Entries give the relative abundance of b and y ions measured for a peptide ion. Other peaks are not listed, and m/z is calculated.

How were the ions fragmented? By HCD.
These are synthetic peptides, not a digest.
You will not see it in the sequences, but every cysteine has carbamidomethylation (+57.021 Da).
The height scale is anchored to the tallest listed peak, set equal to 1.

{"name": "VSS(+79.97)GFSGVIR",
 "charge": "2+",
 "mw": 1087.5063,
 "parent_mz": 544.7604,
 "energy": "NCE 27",
 "moz": [175.12, 187.11, 288.20, 339.70, 354.11, 387.27, 444.29, 495.23, 531.32, 558.20, 678.39, 735.41, 902.41, 989.45],
 "RelativeIntensity": [0.150, 0.320, 0.130, 0.040, 0.070, 0.070, 0.310, 0.140, 1.000, 0.030, 0.210, 0.370, 0.420, 0.240],
 "annotation": ["y(1)", "b(2)", "y(2)", "y(6)++", "b(3)", "y(3)", "y(4)", "y(9)++", "y(5)", "b(5)", "y(6)", "y(7)", "y(8)", "y(9)"]}

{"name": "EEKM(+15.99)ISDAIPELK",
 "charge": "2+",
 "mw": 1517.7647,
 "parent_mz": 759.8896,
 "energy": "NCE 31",
 "moz": [147.11, 259.09, 260.20, 387.19, 389.24, 486.29, 534.22, 599.38, 630.85, 647.31, 670.41, 695.37, 785.44, 872.47, 920.40, 985.56, 1033.49, 1132.59, 1259.58],
 "RelativeIntensity": [0.170, 0.030, 0.310, 0.100, 0.030, 1.000, 0.070, 0.060, 0.250, 0.070, 0.060, 0.040, 0.080, 0.320, 0.040, 0.180, 0.090, 0.090, 0.050],
 "annotation": ["y(1)", "b(2)", "y(2)", "b(3)", "y(3)", "y(4)", "b(4)", "y(5)", "y(11)++", "b(5)", "y(6)", "y(12)++", "y(7)", "y(8)", "b(8)", "y(9)", "b(9)", "y(10)", "b(11)"]}

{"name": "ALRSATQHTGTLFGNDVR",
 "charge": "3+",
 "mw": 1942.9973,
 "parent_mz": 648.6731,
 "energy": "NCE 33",
 "moz": [175.12, 185.13, 274.19, 300.68, 341.23, 364.71, 389.21, 410.72, 433.24, 483.76, 499.30, 503.26, 512.27, 560.28, 562.79, 600.35, 608.81, 619.34, 692.87, 707.35, 728.40, 820.43, 835.92, 865.46, 921.48, 978.50, 1079.55],
 "RelativeIntensity": [0.170, 0.020, 1.000, 0.010, 0.020, 0.020, 0.020, 0.050, 0.240, 0.200, 0.050, 0.120, 0.100, 0.180, 0.170, 0.100, 0.030, 0.070, 0.020, 0.320, 0.750, 0.190, 0.150, 0.120, 0.120, 0.460, 0.310],
 "annotation": ["y(1)", "b(2)", "y(2)", "b(6)++", "b(3)", "b(7)++", "y(3)", "y(7)++", "b(8)++", "b(9)++", "b(5)", "y(4)", "b(10)++", "y(5)", "b(11)++", "b(6)", "y(11)++", "b(12)++", "b(13)++", "y(6)", "b(7)", "y(7)", "b(16)++", "b(8)", "y(8)", "y(9)", "y(10)"]}

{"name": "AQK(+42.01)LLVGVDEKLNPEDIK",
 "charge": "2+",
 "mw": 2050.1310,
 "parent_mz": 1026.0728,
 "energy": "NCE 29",
 "moz": [147.11, 200.10, 260.20, 370.21, 375.22, 483.29, 596.38, 601.32, 695.45, 715.36, 828.45, 851.53, 896.48, 926.52, 956.54, 1085.58, 1200.61, 1356.70, 1450.83, 1455.77, 1568.85, 1681.94],
 "RelativeIntensity": [0.090, 0.100, 0.170, 1.000, 0.100, 0.460, 0.350, 0.380, 0.200, 0.170, 0.080, 0.030, 0.050, 0.120, 0.100, 0.150, 0.190, 0.700, 0.120, 0.330, 0.180, 0.090],
 "annotation": ["y(1)", "b(2)", "y(2)", "b(3)", "y(3)", "b(4)", "b(5)", "y(5)", "b(6)", "y(6)", "y(7)", "b(8)", "b(16)++", "y(16)++", "y(8)", "y(9)", "y(10)", "y(12)", "b(13)", "y(13)", "y(14)", "y(15)"]}

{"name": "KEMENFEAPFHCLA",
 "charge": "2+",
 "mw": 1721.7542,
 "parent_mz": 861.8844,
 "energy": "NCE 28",
 "moz": [203.14, 258.14, 363.17, 389.19, 500.23, 518.23, 538.74, 632.27, 647.30, 680.80, 744.35, 760.82, 779.34, 815.39, 817.36, 908.38, 944.43, 979.42, 1076.47, 1091.50, 1205.54, 1223.54, 1334.58, 1360.60, 1465.62, 1594.67],
 "RelativeIntensity": [0.020, 0.110, 0.300, 0.120, 0.540, 0.140, 0.020, 0.070, 0.080, 0.570, 0.860, 1.000, 0.120, 0.410, 0.610, 0.220, 0.190, 0.540, 0.040, 0.130, 0.150, 0.410, 0.070, 0.160, 0.090, 0.020],
 "annotation": ["y(2)", "b(2)", "y(3)", "b(3)", "y(4)", "b(4)", "b(9)++", "b(5)", "y(5)", "b(11)++", "y(6)", "b(12)++", "b(6)", "y(7)", "b(13)++", "b(7)", "y(8)", "b(8)", "b(9)", "y(9)", "y(10)", "b(10)", "y(11)", "b(11)", "y(12)", "y(13)"]}

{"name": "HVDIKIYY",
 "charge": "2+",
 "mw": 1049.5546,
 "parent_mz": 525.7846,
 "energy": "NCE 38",
 "moz": [182.08, 237.13, 297.17, 345.14, 352.16, 353.72, 435.25, 465.25, 586.32, 593.34, 706.42],
 "RelativeIntensity": [0.380, 1.000, 0.030, 0.440, 0.900, 0.220, 0.060, 0.620, 0.030, 0.260, 0.070],
 "annotation": ["y(1)", "b(2)", "b(5)++", "y(2)", "b(3)", "b(6)++", "b(7)++", "b(4)", "y(4)", "b(5)", "b(6)"]}

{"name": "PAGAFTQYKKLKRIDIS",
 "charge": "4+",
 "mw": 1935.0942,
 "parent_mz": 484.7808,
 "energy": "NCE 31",
 "moz": [106.05, 169.10, 219.13, 226.12, 297.16, 421.93, 422.77, 444.22, 486.81, 497.29, 498.30, 534.99, 545.27, 546.80, 547.32, 550.86, 571.00, 573.33, 590.01, 603.35, 611.02, 613.69, 632.39, 673.33, 696.42, 731.44, 746.95, 801.98, 820.48, 844.53, 856.00, 859.49, 884.51, 972.62, 1100.71],
 "RelativeIntensity": [0.662, 0.392, 0.095, 0.176, 0.432, 0.041, 0.027, 0.311, 0.108, 0.041, 0.095, 0.027, 0.054, 0.014, 0.176, 0.149, 0.149, 1.000, 0.500, 0.081, 0.311, 0.473, 0.473, 0.041, 0.216, 0.081, 0.432, 0.014, 0.284, 0.068, 0.068, 0.041, 0.122, 0.068, 0.014],
 "annotation": ["y(1)", "b(2)", "y(2)", "b(3)", "b(4)", "y(10)+++", "y(7)++", "b(5)", "y(8)++", "b(13)+++", "y(12)+++", "b(14)+++", "b(6)", "b(10)++", "y(13)+++", "y(9)++", "y(14)+++", "b(15)+++", "y(15)+++", "y(5)", "b(16)+++", "y(16)+++", "y(10)++", "b(7)", "y(11)++", "y(6)", "y(12)++", "b(14)++", "y(13)++", "y(7)", "y(14)++", "b(15)++", "y(15)++", "y(8)", "y(9)"]}

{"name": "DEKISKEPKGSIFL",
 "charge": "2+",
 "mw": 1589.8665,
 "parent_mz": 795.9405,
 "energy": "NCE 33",
 "moz": [132.10, 245.08, 279.17, 373.17, 392.25, 464.24, 486.26, 528.29, 536.31, 553.32, 556.80, 573.29, 600.32, 609.86, 656.86, 664.40, 673.91, 701.38, 730.39, 738.43, 761.46, 830.43, 890.50, 927.48, 1018.59, 1055.57, 1105.63, 1199.63, 1218.71, 1312.71],
 "RelativeIntensity": [0.050, 0.210, 0.770, 0.510, 0.020, 0.020, 1.000, 0.040, 0.020, 0.030, 0.040, 0.190, 0.150, 0.020, 0.260, 0.110, 0.220, 0.090, 0.200, 0.100, 0.650, 0.250, 0.120, 0.030, 0.130, 0.030, 0.460, 0.050, 0.170, 0.070],
 "annotation": ["y(1)", "b(2)", "y(2)", "b(3)", "y(3)", "b(8)++", "b(4)", "b(9)++", "y(5)", "y(10)++", "b(10)++", "b(5)", "b(11)++", "y(11)++", "b(12)++", "y(6)", "y(12)++", "b(6)", "b(13)++", "y(13)++", "y(7)", "b(7)", "y(8)", "b(8)", "y(9)", "b(9)", "y(10)", "b(11)", "y(11)", "b(12)"]}

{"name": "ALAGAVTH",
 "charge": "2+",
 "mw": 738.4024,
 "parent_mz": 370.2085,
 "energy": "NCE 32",
 "moz": [156.08, 185.13, 257.12, 278.15, 313.19, 356.19, 427.23, 484.25, 555.29, 668.37],
 "RelativeIntensity": [1.000, 0.520, 0.910, 0.010, 0.020, 0.120, 0.070, 0.310, 0.520, 0.020],
 "annotation": ["y(1)", "b(2)", "y(2)", "y(6)++", "b(4)", "y(3)", "y(4)", "y(5)", "y(6)", "y(7)"]}

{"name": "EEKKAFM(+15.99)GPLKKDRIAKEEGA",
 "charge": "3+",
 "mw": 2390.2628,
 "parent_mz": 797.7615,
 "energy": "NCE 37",
 "moz": [147.08, 258.14, 259.09, 367.20, 533.26, 586.32, 604.29, 622.85, 679.39, 727.92, 733.39, 756.43, 829.95, 873.48, 894.50, 903.48, 930.01, 939.00, 988.51, 1003.05, 1116.60, 1244.70, 1454.83, 1511.85],
 "RelativeIntensity": [0.458, 0.111, 0.306, 0.208, 0.403, 0.333, 0.167, 0.208, 0.208, 0.403, 0.167, 0.611, 0.250, 0.569, 0.194, 0.472, 0.250, 1.000, 0.653, 0.403, 1.000, 0.639, 0.306, 0.222],
 "annotation": ["y(2)", "b(4)++", "b(2)", "b(6)++", "y(5)", "b(5)", "y(6)", "y(11)++", "y(12)++", "y(13)++", "b(6)", "y(14)++", "y(15)++", "y(8)", "b(15)++", "y(16)++", "b(16)++", "y(17)++", "y(9)", "y(18)++", "y(10)", "y(11)", "y(13)", "y(14)"]}

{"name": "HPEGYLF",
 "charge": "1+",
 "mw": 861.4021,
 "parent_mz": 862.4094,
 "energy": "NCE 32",
 "moz": [235.12, 279.17, 364.16, 584.25, 697.33, 725.35],
 "RelativeIntensity": [1.000, 0.087, 0.101, 0.145, 0.203, 0.217],
 "annotation": ["b(2)", "y(2)", "b(3)", "b(5)", "b(6)", "y(6)"]}